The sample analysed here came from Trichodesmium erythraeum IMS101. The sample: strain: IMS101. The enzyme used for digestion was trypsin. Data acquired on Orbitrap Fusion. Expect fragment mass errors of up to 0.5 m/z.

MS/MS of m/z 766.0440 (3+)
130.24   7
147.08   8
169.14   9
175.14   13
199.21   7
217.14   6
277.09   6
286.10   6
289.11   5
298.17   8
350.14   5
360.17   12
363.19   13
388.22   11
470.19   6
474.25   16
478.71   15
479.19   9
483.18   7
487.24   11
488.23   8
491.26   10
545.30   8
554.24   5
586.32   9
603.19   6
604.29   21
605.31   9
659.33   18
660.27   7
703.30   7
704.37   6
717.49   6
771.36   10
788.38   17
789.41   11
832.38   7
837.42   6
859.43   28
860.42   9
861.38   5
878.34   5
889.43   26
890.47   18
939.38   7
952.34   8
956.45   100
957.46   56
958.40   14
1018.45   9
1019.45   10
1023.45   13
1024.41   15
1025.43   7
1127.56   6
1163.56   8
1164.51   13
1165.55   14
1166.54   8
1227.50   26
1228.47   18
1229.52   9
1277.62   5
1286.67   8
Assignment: SSNVVVITDSEFEGEVLQSEK
How sure: firm
Molecular formula: C98H158N24O39; Precursor mass error: -0.7 ppm; Matched intensity: 31%; Protein: Thioredoxin (Tery_0945, Q117I6); Organism: Trichodesmium erythraeum; Neutral mass: 2295.110 Da
Identified fragments:
- 175.14: b2
- 289.11: b3
- 360.17: a4
- 363.19: y3
- 388.22: b4
- 470.19: b5-NH3
- 474.25: y4-NH3
- 487.24: b5
- 491.26: y4
- 586.32: b6
- 604.29: y5
- 605.31: y5 13C
- 703.30: y6
- 788.38: b15-H2O^2
- 832.38: y7
- 889.43: y8
- 890.47: y8 13C
- 1018.45: y9
- 1165.55: y10
- 1166.54: y10 13C
- 1277.62: y11-NH3